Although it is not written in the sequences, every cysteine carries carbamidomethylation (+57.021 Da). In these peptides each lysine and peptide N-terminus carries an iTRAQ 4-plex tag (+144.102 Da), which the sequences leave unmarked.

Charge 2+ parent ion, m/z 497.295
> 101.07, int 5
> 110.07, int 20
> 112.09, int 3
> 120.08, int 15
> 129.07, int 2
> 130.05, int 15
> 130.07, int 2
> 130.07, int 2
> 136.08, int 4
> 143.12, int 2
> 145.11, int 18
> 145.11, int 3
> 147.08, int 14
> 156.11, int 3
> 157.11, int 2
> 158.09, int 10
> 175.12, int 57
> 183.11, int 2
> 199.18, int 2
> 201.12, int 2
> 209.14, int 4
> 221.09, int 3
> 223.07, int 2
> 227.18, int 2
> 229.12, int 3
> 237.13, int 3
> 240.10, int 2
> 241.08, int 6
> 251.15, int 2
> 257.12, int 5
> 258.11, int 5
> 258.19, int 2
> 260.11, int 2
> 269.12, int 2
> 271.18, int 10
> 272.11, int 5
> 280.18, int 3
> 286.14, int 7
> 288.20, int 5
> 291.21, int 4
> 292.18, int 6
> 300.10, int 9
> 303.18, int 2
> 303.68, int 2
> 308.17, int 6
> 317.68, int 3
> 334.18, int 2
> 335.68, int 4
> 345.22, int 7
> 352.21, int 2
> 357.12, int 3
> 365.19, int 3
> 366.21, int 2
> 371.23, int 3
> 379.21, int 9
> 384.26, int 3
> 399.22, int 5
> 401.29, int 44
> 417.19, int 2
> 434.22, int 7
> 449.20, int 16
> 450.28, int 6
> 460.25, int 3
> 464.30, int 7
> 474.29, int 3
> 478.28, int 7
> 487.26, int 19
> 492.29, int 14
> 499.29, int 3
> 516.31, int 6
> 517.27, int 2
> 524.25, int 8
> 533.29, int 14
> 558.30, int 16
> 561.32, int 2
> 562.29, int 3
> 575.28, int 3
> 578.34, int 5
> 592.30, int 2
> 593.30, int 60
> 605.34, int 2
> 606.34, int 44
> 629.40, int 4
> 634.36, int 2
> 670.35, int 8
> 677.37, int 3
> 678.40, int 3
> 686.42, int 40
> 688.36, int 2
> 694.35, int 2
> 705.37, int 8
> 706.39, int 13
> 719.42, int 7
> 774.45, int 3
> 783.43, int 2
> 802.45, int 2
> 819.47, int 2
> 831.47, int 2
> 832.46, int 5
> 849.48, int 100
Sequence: YGLDILR - 99%
Mods: only the fixed ones
Formula: C43[13C]3H76N11[15N]O12
Theoretical neutral mass: 992.5777 Da
Explained intensity: 38%
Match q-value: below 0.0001
From protein: Thioredoxin domain-containing protein 3 (Nme8, Q715T0)
Residues: 553-559
Species: Mus musculus
Peaks accounted for: 112.09: imm R-NH3 | 136.08: imm Y | 145.11: cleaved tag | 157.11: y(1)-H2O | 158.09: y(1)-NH3 | 175.12: y(1) | 271.18: y(2)-NH3 | 280.18: a(1) | 286.14: internal GLD | 288.20: y(2) | 308.17: b(1) | 365.19: b(2) | 384.26: y(3)-NH3 | 399.22: internal GLDI | 401.29: y(3) | 450.28: a(3) | 478.28: b(3) | 499.29: y(4)-NH3 | 516.31: y(4) | 593.30: b(4) | 629.40: y(5) | 678.40: a(5) | 686.42: y(6) | 706.39: b(5)

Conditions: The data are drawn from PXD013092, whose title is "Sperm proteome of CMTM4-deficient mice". Sampled organism(s): Mus musculus. Sample details: material: sperm; itraq mix: Cmtm4 knockout and wild type. For digestion, trypsin was used. Recorded on Q Exactive.